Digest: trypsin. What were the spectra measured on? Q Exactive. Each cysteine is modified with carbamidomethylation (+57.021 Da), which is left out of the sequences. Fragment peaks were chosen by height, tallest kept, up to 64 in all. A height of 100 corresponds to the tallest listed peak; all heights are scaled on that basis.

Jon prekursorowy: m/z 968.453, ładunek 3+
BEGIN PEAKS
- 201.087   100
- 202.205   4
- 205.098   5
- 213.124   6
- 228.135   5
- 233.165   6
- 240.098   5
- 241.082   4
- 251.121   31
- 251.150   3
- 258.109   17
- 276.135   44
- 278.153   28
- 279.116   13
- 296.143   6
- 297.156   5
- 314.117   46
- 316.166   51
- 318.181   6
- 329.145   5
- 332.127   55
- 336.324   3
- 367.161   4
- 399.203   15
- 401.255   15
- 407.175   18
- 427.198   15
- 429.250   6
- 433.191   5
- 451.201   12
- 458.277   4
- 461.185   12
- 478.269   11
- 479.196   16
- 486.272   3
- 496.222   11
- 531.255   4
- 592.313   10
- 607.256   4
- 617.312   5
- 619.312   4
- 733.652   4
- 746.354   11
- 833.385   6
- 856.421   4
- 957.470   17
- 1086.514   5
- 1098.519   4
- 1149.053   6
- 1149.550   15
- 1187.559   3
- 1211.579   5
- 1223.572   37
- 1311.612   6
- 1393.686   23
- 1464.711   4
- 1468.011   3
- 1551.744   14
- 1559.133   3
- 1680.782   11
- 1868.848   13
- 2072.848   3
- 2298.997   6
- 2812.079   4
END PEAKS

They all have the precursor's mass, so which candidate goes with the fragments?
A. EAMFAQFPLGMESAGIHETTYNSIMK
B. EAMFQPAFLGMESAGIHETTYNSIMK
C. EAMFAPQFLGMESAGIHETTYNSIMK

B, sequence EAMFQPAFLGMESAGIHETTYNSIMK. Ion types: b and y; matched: 15 for A, 17 for B and 15 for C.

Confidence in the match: confident
Labelled peaks: 201.09 -> b2+, 251.12 -> int(MF-CO), 251.15 -> int(IH), 276.14 -> int(FQ), 278.15 -> y2+, 279.12 -> int(MF), 297.16 -> int(QPA), 314.12 -> b3-H2O+, 316.17 -> int(PAF), 318.18 -> int(FLG), 332.13 -> b3+, 407.18 -> int(MFQ), 429.25 -> int(PAFL), 451.20 -> a4+, 461.19 -> b4-H2O+, 478.27 -> y4+, 479.20 -> b4+, 486.27 -> int(PAFLG), 592.31 -> y5+, 607.26 -> b5+, 617.31 -> int(PAFLGM), 856.42 -> y7+, 957.47 -> y8+, 1086.51 -> y9+, 1149.05 -> y21++, 1149.55 -> y21++ M+1, 1223.57 -> b11+, 1393.69 -> y12+, 1464.71 -> y13+, 1551.74 -> y14+, 1680.78 -> b16+, 1868.85 -> y17+